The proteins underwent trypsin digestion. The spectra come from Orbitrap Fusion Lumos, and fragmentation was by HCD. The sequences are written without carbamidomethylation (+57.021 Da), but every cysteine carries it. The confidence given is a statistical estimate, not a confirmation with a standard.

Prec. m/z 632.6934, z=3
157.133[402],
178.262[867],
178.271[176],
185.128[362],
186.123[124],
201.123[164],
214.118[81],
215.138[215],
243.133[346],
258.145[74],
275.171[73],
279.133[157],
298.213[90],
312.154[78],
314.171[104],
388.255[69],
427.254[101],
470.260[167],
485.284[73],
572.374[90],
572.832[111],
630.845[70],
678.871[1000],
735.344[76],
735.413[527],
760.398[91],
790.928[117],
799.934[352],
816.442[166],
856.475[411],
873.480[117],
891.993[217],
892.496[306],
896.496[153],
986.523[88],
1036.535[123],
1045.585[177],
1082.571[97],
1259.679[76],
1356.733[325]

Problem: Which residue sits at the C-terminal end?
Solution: Lysine (K).

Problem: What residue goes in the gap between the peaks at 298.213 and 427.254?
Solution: Subtraction gives 129.041, which matches the residue mass of glutamate (E) (129.043).

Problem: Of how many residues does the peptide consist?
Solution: Length: 17 residues.

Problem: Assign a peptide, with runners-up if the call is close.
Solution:
1. LALELPDVTKEDLALQK - secure

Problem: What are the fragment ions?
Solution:
157.133	a2
185.128	b2
201.123	int VT
215.138	int LE-CO
243.133	int LE
258.145	y2-NH3
275.171	y2
298.213	b3
312.154	int PDV
314.171	int ALE
388.255	y3
427.254	b4
572.374	y5
572.832	y10++
678.871	y12++
735.413	y13++
790.928	y14-H2O++
799.934	y14++
816.442	y7
856.475	y15++
891.993	y16++
892.496	y16++ 13C
1045.585	y9
1259.679	y11
1356.733	y12

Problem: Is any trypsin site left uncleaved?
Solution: 1, namely after K10.

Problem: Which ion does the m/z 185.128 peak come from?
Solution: m/z 185.128 represents b2, namely the first 2 residues (LA), charge 1+.

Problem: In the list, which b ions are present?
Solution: b2, b3 and b4.

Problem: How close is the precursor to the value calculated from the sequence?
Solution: The expected m/z is 632.6945, making the error -1.7 ppm.